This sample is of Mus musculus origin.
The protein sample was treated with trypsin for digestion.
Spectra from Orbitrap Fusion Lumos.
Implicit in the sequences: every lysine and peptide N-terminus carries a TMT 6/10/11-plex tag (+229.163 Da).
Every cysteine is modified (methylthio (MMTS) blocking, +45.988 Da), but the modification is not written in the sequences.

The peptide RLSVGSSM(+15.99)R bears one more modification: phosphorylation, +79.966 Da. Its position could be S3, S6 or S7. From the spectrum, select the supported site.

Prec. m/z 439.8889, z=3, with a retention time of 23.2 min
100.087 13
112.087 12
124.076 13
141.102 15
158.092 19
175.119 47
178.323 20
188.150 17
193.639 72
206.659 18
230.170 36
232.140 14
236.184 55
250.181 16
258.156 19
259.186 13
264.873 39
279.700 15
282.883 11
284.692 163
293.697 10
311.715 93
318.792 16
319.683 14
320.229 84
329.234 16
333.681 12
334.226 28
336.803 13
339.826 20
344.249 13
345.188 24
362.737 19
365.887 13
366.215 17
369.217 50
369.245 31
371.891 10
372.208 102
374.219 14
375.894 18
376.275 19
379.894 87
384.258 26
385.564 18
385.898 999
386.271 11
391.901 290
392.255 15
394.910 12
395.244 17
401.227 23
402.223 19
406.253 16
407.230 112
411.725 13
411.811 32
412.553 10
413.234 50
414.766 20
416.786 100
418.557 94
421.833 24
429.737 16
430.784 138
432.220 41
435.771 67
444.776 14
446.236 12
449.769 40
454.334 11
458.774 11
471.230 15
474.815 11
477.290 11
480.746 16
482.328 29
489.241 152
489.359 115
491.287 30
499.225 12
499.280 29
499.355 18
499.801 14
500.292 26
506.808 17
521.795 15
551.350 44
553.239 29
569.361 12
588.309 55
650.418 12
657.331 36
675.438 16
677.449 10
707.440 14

Looking at b3^2 at 333.681, b5^2 at 411.725 and y5 at 553.239, the match is with S3, not with S6. The site that agrees with b3^2 at 333.681, b5^2 at 411.725 and y5 at 553.239 is S3 and not S7. The modification sits at S3, so the peptide is RLS(+79.97)VGSSM(+15.99)R.

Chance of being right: 0.99
Fragment matches: immonium R-NH3 (112.09), y1-NH3 (158.09), y1 (175.12), b1^2 (193.64), whole tag (230.17), b2^2 (250.18), y2-CH4SO (258.16), b3-H3PO4^2 (284.69), b3^2 (333.68), b4-H3PO4^2 (334.23), y3-CH4SO (345.19), b5-H3PO4^2 (362.74), b1 (386.27), b6-H3PO4^2 (406.25), prec-H3PO4^3 (407.23), b5^2 (411.73), prec-CH4SO^3 (418.56), y4-CH4SO (432.22), b6-H2O^2 (446.24), b7-H3PO4^2 (449.77), b2-NH3 (482.33), y5-CH4SO (489.24), b2 (499.36), y5 (553.24), y6-CH4SO (588.31)